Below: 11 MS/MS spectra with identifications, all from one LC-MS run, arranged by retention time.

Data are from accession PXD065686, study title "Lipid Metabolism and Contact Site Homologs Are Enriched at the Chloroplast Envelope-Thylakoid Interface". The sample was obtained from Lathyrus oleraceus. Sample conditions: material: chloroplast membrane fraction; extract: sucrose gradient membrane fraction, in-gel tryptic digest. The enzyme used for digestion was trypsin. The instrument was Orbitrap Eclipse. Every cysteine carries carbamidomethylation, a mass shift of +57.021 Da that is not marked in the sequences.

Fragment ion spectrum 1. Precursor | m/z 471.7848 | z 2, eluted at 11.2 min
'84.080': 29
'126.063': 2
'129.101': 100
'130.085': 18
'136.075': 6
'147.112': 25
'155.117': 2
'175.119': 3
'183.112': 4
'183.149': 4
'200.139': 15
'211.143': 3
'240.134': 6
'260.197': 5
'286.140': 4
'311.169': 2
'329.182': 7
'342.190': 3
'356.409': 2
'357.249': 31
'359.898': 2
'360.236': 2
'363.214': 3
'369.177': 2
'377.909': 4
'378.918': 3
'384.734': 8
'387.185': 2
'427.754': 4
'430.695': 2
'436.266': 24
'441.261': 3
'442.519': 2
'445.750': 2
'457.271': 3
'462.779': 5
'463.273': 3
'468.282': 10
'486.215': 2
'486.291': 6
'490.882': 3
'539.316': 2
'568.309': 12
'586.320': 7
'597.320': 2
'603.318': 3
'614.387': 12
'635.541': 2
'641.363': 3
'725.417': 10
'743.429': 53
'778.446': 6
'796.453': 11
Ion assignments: 84.080 (immonium K-NH3), 129.101 (y1-H2O), 130.085 (y1-NH3), 147.112 (y1), 183.112 (b2-NH3), 183.149 (int. PL-CO), 200.139 (b2), 211.143 (int. PL), 260.197 (y2), 311.169 (b3-H2O), 329.182 (b3), 342.190 (b6^2+), 357.249 (y3), 363.214 (y6-H2O^2+), 369.177 (int. EKE-H2O), 387.185 (int. EKE), 427.754 (y7-NH3^2+), 436.266 (y7^2+), 462.779 (parent-H2O^2+), 463.273 (parent-NH3^2+), 468.282 (y4-H2O), 486.291 (y4), 568.309 (b5-H2O), 586.320 (b5), 614.387 (y5), 725.417 (y6-H2O), 743.429 (y6), 778.446 (b7-H2O), 796.453 (b7)
Sequence: AKEKEPLK
Posterior probability: 0.99
Next best: none found
Bonds covered: 7 of 7
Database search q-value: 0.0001
Protein match: MPBQ/MBSQ family SAM-binding methyltransferase profile domain-containing protein (KIW84_061622, A0A9D4W4Q2)
Taxon: Pisum sativum
Residues whose order the peaks leave open: none

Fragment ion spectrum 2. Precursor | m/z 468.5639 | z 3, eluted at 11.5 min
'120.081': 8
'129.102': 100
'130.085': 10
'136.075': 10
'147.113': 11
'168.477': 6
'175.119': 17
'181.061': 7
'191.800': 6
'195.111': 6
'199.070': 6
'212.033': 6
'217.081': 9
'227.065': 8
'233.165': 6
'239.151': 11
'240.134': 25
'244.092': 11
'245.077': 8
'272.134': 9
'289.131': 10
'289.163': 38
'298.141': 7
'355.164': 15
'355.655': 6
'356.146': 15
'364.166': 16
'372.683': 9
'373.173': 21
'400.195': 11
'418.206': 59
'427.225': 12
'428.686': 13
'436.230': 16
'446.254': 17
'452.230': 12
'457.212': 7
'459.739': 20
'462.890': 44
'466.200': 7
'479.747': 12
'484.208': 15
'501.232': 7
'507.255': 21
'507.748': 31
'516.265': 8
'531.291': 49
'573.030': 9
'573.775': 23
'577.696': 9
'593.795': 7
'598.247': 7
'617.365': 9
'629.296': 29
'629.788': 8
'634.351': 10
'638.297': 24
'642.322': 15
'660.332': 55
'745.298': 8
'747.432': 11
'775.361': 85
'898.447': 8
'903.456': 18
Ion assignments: 175.119 (y1), 217.081 (int. ED-CO), 227.065 (int. ED-H2O), 240.134 (b2-H2O), 244.092 (int. DQ), 245.077 (int. ED), 272.134 (y2-NH3), 289.163 (y2), 355.164 (b3-H2O), 356.146 (b3-NH3), 364.166 (b6-NH3^2+), 372.683 (b6^2+), 373.173 (b3), 400.195 (y3-H2O), 418.206 (y3), 428.686 (b7-NH3^2+), 452.230 (y7^2+), 462.890 (parent-NH3^3+), 484.208 (b4-NH3), 501.232 (b4), 507.255 (y8-H2O^2+), 507.748 (y8-NH3^2+), 516.265 (y8^2+), 531.291 (y4), 573.775 (y9^2+), 629.296 (y10-H2O^2+), 629.788 (y10-NH3^2+), 638.297 (y10^2+), 642.322 (y5-H2O), 660.332 (y5), 775.361 (y6), 903.456 (y7)
Sequence: KEDQKDEIENR
Posterior probability: 0.99
Next best: none found
Bonds covered: 10 of 10
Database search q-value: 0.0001
Residues whose order the peaks leave open: none

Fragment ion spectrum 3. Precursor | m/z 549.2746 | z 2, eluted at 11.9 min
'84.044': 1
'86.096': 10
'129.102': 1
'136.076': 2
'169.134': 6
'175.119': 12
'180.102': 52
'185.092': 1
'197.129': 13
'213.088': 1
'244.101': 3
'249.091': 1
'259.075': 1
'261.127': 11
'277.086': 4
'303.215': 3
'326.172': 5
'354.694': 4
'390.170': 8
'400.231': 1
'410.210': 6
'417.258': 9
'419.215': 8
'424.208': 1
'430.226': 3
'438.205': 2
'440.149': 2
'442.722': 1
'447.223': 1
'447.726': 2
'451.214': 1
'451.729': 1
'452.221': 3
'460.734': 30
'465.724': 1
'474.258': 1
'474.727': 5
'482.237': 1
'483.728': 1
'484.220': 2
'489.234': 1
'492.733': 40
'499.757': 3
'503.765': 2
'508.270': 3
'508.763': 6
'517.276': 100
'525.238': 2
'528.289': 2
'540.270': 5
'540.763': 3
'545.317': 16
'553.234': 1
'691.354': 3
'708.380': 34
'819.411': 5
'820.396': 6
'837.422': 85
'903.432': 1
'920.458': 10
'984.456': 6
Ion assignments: 84.044 (immonium E-H2O), 86.096 (immonium L/I), 136.076 (immonium Y), 175.119 (y1), 197.129 (b2-CH4SO), 249.091 (int. M[Oxidation]E-CO), 259.075 (int. M[Oxidation]E-H2O), 261.127 (b2), 277.086 (int. M[Oxidation]E), 303.215 (y2), 326.172 (b3-CH4SO), 354.694 (y5^2+), 390.170 (b3), 400.231 (y3-NH3), 410.210 (y6-H2O^2+), 417.258 (y3), 419.215 (y6^2+), 440.149 (int. M[Oxidation]EY), 460.734 (y7-CH4SO^2+), 483.728 (y7-H2O^2+), 484.220 (y7-NH3^2+), 489.234 (b4-CH4SO), 492.733 (y7^2+), 517.276 (parent-CH4SO^2+), 525.238 (a4), 528.289 (y4-NH3), 540.270 (parent-H2O^2+), 540.763 (parent-NH3^2+), 545.317 (y4), 553.234 (b4), 691.354 (y5-NH3), 708.380 (y5), 819.411 (y6-H2O), 820.396 (y6-NH3), 837.422 (y6), 920.458 (y7-CH4SO), 984.456 (y7)
Sequence: LM[Oxidation]EYQNKR
Posterior probability: 0.99
Next best: none found
Bonds covered: 7 of 7
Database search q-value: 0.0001
Residues whose order the peaks leave open: none

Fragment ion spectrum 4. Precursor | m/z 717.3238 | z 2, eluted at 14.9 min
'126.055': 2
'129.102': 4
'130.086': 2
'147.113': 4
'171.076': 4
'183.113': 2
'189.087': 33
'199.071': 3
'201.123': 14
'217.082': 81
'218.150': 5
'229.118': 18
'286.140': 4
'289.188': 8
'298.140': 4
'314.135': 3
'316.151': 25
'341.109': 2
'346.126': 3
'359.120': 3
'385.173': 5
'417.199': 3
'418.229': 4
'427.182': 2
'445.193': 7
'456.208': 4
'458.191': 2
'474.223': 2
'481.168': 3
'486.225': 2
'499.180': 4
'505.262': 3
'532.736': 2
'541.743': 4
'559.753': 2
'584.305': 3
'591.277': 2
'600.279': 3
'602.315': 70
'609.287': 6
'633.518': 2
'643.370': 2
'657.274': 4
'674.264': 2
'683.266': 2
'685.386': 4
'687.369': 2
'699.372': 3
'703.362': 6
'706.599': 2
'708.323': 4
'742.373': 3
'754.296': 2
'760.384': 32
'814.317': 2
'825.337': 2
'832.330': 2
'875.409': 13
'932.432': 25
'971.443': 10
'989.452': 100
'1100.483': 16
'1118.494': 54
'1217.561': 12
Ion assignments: 129.102 (y1-H2O), 130.086 (y1-NH3), 147.113 (y1), 189.087 (a2), 199.071 (b2-H2O), 201.123 (y2-NH3), 217.082 (b2), 218.150 (y2), 229.118 (int. EV), 286.140 (int. VEG), 289.188 (y3), 298.140 (b3-H2O), 314.135 (int. PSE), 316.151 (b3), 359.120 (int. EGGD), 385.173 (int. PSEA), 417.199 (a4), 418.229 (y4), 427.182 (b4-H2O), 445.193 (b4), 456.208 (int. PSEAA), 486.225 (y11-H2O^2+), 505.262 (y5), 559.753 (y12^2+), 584.305 (y6-H2O), 600.279 (y13-H2O^2+), 602.315 (y6), 609.287 (y13^2+), 674.264 (b7), 703.362 (y7), 708.323 (parent-H2O^2+), 742.373 (y8-H2O), 760.384 (y8), 814.317 (b9-H2O), 832.330 (b9), 875.409 (y9), 932.432 (y10), 971.443 (y11-H2O), 989.452 (y11), 1100.483 (y12-H2O), 1118.494 (y12), 1217.561 (y13)
Sequence: SEVEGGDGTPSEAAK
Posterior probability: 0.99
Next best: none found
Bonds covered: 13 of 14
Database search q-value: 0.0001
Residues whose order the peaks leave open: S1-E2

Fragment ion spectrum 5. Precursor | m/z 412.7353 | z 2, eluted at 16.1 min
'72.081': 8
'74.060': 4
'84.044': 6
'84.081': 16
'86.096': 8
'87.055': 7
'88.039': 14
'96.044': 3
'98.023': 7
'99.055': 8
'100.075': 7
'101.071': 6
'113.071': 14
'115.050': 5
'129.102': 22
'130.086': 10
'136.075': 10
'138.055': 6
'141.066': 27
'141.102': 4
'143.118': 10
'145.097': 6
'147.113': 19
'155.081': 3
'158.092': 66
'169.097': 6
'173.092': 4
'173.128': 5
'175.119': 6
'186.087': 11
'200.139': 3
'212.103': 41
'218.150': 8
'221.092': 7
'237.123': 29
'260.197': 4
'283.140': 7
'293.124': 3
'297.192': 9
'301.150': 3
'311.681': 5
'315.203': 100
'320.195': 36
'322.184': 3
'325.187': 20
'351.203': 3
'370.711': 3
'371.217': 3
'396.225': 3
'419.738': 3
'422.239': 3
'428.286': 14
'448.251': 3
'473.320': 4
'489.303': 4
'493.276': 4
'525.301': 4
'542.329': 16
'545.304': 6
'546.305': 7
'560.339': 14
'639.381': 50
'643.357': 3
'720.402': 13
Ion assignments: 84.081 (immonium K-NH3), 86.096 (immonium L/I), 87.055 (a1), 129.102 (y1-H2O), 130.086 (y1-NH3), 141.102 (int. AP-CO), 147.113 (y1), 158.092 (a2), 169.097 (int. AP), 186.087 (b2), 200.139 (y2-H2O), 212.103 (int. PN), 218.150 (y2), 283.140 (b3), 297.192 (y3-H2O), 311.681 (y6-NH3^2+), 315.203 (y3), 320.195 (y6^2+), 325.187 (int. PNI), 396.225 (int. APNI), 422.239 (int. PNIP), 428.286 (y4), 493.276 (int. PNIPA), 525.301 (y5-NH3), 542.329 (y5), 639.381 (y6)
Sequence: NAPNIPAK
Posterior probability: 0.99
Next best: none found
Bonds covered: 6 of 7
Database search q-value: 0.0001
Residues whose order the peaks leave open: N1-A2

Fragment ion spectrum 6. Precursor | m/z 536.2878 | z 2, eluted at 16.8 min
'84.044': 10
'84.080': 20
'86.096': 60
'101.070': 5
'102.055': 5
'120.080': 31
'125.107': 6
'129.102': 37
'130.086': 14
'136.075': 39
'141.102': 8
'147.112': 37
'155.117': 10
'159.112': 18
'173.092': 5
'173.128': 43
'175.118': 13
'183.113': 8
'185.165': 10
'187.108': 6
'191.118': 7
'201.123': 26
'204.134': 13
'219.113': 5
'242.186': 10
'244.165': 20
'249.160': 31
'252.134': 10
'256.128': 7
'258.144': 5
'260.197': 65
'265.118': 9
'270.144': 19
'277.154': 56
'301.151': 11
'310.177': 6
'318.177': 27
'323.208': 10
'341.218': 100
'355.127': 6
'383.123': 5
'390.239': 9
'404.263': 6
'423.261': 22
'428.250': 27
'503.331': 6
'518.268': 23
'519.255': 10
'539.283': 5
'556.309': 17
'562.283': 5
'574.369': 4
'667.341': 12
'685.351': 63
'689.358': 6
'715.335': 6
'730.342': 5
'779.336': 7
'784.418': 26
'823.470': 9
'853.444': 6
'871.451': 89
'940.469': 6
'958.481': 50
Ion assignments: 84.044 (immonium E-H2O), 84.080 (immonium K-NH3), 86.096 (immonium L/I), 101.070 (immonium Q), 102.055 (immonium E), 129.102 (y1-H2O), 130.086 (y1-NH3), 147.112 (y1), 159.112 (int. SV-CO), 173.128 (a2), 183.113 (b2-H2O), 187.108 (int. SV), 201.123 (b2), 244.165 (y2), 270.144 (b3-H2O), 323.208 (y3-H2O), 341.218 (y3), 428.250 (y4), 539.283 (y5-NH3), 556.309 (y5), 667.341 (y6-H2O), 685.351 (y6), 784.418 (y7), 853.444 (y8-H2O), 871.451 (y8), 940.469 (y9-H2O), 958.481 (y9)
Sequence: LSSVEQSPPK
Posterior probability: 0.99
Next best: none found
Bonds covered: 9 of 9
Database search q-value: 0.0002
Protein match: SOUL heme-binding family protein (KIW84_010657, A0A9D5BA31)
Taxon: Pisum sativum
Residues whose order the peaks leave open: none

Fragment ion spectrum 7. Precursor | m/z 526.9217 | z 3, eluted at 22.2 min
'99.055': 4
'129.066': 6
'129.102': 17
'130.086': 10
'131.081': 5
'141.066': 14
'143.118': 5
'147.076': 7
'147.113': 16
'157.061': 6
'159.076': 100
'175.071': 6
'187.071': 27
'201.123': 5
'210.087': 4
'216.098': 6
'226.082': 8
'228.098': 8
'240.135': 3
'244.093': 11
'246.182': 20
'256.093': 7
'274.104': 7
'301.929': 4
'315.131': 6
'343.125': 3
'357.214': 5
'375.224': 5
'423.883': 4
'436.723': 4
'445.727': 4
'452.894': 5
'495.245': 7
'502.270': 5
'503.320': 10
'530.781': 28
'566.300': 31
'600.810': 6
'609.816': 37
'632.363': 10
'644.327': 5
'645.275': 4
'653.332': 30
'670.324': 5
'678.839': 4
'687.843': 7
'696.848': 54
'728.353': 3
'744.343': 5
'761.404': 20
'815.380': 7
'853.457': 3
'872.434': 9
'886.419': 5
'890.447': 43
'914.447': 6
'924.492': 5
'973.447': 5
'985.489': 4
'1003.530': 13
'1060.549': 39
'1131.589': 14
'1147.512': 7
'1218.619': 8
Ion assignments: 129.066 (int. AG), 129.102 (y1-H2O), 130.086 (y1-NH3), 147.076 (int. SS-CO), 147.113 (y1), 157.061 (int. SS-H2O), 159.076 (a2), 175.071 (int. SS), 187.071 (b2), 216.098 (int. SAG), 246.182 (y2), 256.093 (b3-H2O), 274.104 (b3), 343.125 (b4-H2O), 357.214 (y3-H2O), 375.224 (y3), 436.723 (y7-H2O^2+), 445.727 (y7^2+), 502.270 (y8^2+), 503.320 (y4), 530.781 (y9^2+), 566.300 (y10^2+), 600.810 (y11-H2O^2+), 609.816 (y11^2+), 632.363 (y5), 644.327 (y12-H2O^2+), 653.332 (y12^2+), 687.843 (y13-H2O^2+), 696.848 (y13^2+), 761.404 (y6), 872.434 (y7-H2O), 890.447 (y7), 1003.530 (y8), 1060.549 (y9), 1131.589 (y10), 1218.619 (y11)
Sequence: DASSSAGLEEEKEVK
Posterior probability: 0.99
Next best: none found
Bonds covered: 13 of 14
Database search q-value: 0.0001
Protein match: Fructokinase-like 2 (KIW84_023860, A0A9D4YIK8)
Taxon: Pisum sativum
Residues whose order the peaks leave open: D1-A2

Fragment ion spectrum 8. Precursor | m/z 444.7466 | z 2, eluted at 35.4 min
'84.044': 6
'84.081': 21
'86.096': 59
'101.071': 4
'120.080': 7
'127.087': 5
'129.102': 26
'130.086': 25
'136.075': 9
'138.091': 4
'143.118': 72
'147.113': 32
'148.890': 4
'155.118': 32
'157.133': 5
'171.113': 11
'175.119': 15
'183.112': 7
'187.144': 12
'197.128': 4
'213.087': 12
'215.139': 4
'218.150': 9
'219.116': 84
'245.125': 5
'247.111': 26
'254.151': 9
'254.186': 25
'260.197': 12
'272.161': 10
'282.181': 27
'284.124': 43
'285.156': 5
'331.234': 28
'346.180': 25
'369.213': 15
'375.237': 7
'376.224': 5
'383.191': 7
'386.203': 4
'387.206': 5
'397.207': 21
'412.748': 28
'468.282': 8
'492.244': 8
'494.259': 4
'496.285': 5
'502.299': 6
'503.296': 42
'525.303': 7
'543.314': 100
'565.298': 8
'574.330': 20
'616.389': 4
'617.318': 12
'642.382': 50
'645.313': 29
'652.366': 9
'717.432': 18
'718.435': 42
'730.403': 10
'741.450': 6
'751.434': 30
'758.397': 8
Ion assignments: 84.081 (immonium K-NH3), 86.096 (immonium L/I), 129.102 (y1-H2O), 130.086 (y1-NH3), 147.113 (y1), 183.112 (b2-CH4SO), 219.116 (a2), 247.111 (b2), 260.197 (y2), 272.161 (y5^2+), 282.181 (b3-CH4SO), 284.124 (int. PDA), 331.234 (y3), 346.180 (b3), 383.191 (int. VPDA), 397.207 (int. PDAL), 412.748 (parent-CH4SO^2+), 494.259 (b5-CH4SO), 525.303 (y5-H2O), 543.314 (y5), 565.298 (b6-CH4SO), 642.382 (y6), 741.450 (y7)
Sequence: M[Oxidation]VVPDALK
Posterior probability: 0.99
Next best: none found
Bonds covered: 6 of 7
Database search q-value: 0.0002
Residues whose order the peaks leave open: P4-D5

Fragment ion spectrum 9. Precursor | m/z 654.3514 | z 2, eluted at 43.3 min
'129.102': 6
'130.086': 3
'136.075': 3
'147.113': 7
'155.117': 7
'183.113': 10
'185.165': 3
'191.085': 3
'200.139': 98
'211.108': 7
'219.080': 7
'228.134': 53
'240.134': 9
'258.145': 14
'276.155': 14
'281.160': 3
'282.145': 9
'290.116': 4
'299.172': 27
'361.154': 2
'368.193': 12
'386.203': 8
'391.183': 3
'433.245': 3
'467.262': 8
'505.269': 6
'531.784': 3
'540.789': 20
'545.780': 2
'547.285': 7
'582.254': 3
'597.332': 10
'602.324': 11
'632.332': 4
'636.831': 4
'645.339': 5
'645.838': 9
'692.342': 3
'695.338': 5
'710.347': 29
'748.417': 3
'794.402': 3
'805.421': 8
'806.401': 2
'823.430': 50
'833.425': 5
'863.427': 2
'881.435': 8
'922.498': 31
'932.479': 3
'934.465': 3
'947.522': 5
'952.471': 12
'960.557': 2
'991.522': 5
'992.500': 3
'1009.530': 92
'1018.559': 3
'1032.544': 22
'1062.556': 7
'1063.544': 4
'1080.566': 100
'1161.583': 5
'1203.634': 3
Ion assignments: 129.102 (y1-H2O), 130.086 (y1-NH3), 136.075 (immonium Y), 147.113 (y1), 200.139 (a2), 211.108 (b2-NH3), 228.134 (b2), 258.145 (y2-H2O), 276.155 (y2), 281.160 (b3-H2O), 282.145 (b3-NH3), 299.172 (b3), 368.193 (b4-H2O), 386.203 (b4), 391.183 (y3), 467.262 (b5-H2O), 505.269 (y8^2+), 531.784 (y9-H2O^2+), 540.789 (y9^2+), 547.285 (y4), 597.332 (y10^2+), 645.838 (parent-NH3^2+), 692.342 (y5-H2O), 710.347 (y5), 805.421 (y6-H2O), 806.401 (y6-NH3), 823.430 (y6), 922.498 (y7), 991.522 (y8-H2O), 992.500 (y8-NH3), 1009.530 (y8), 1032.544 (b9), 1062.556 (y9-H2O), 1063.544 (y9-NH3), 1080.566 (y9), 1161.583 (b10)
Sequence: NLASVIYRDEK
Posterior probability: 0.99
Next best: none found
Bonds covered: 10 of 10
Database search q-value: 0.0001
Protein match: Protein hhl1 (KIW84_052824, A0A9D4WT78)
Taxon: Pisum sativum
Residues whose order the peaks leave open: none

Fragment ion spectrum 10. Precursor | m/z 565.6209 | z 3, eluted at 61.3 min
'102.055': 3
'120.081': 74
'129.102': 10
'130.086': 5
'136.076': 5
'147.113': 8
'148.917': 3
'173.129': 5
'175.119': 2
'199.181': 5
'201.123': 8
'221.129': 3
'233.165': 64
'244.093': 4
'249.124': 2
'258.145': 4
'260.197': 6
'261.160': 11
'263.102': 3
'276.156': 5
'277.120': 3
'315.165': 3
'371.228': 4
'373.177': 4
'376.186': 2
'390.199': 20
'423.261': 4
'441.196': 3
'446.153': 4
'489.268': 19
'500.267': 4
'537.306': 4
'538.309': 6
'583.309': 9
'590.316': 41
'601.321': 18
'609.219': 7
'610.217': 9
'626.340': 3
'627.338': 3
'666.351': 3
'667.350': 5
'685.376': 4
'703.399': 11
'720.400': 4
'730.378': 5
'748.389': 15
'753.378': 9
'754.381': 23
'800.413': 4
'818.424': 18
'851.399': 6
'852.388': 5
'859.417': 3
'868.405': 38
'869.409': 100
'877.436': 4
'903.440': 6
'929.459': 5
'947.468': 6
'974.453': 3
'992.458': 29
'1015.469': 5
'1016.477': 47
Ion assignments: 102.055 (immonium E), 120.081 (immonium F), 129.102 (y1-H2O), 130.086 (y1-NH3), 147.113 (y1), 173.129 (int. TV-CO), 201.123 (int. TV), 221.129 (int. TF-CO), 244.093 (int. NE), 249.124 (int. TF), 258.145 (y2-H2O), 276.156 (y2), 277.120 (int. FE), 315.165 (int. TVN), 371.228 (b3), 373.177 (y3-NH3), 390.199 (y3), 489.268 (y4), 500.267 (b4), 583.309 (b5-H2O), 590.316 (y5), 601.321 (b5), 703.399 (y6), 730.378 (b6-H2O), 748.389 (b6), 800.413 (y7-H2O), 818.424 (y7), 859.417 (b7-H2O), 877.436 (b7), 929.459 (y8-H2O), 947.468 (y8), 974.453 (b8-H2O), 992.458 (b8)
Sequence: KLEETFEDLTVNEK
Posterior probability: 0.99
Next best: none found
Bonds covered: 11 of 13
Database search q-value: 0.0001
Protein match: Uncharacterized protein (KIW84_074098, A0A9D4VSV0)
Taxon: Pisum sativum
Residues whose order the peaks leave open: K1-E3
Probable second peptide in the scan: LFDSENYLK, 2+, precursor 564.78. Ions: 260.197 (y2), 261.160 (b2), 376.186 (b3), 423.261 (y3), 537.306 (y4), 666.351 (y5), 753.378 (y6), 868.405 (y7), 1015.469 (y8)

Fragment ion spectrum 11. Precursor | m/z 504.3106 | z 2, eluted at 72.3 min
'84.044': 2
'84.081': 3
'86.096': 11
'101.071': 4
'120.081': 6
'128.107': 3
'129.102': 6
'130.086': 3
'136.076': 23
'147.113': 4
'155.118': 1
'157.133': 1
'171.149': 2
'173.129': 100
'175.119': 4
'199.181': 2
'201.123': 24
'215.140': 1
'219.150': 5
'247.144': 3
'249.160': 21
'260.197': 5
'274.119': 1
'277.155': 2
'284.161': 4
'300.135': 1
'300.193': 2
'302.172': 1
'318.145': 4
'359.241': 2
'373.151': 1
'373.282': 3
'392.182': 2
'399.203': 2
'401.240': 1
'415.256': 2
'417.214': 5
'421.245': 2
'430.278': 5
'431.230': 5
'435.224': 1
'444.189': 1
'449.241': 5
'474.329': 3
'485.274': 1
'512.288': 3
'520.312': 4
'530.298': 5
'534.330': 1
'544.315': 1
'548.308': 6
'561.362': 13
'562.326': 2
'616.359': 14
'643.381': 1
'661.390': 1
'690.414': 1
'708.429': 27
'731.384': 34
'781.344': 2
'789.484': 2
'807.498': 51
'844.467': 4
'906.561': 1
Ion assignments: 84.081 (immonium K-NH3), 86.096 (immonium L/I), 120.081 (immonium F), 129.102 (y1-H2O), 130.086 (y1-NH3), 147.113 (y1), 173.129 (a2), 201.123 (b2), 215.140 (int. TL), 219.150 (int. VF-CO), 247.144 (int. VF), 260.197 (y2), 284.161 (int. STL-H2O), 300.193 (b3), 302.172 (int. STL), 373.282 (y3), 415.256 (int. STLI), 435.224 (int. VFST), 449.241 (int. FSTL), 474.329 (y4), 561.362 (y5), 690.414 (y6-H2O), 708.429 (y6), 789.484 (y7-H2O), 807.498 (y7), 906.561 (y8)
Sequence: TVVFSTLIK
Posterior probability: 0.99
Next best: none found
Bonds covered: 8 of 8
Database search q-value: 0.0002
Protein match: Pentatricopeptide repeat-containing protein (KIW84_014756, A0A9D5BNI2)
Taxon: Pisum sativum
Residues whose order the peaks leave open: none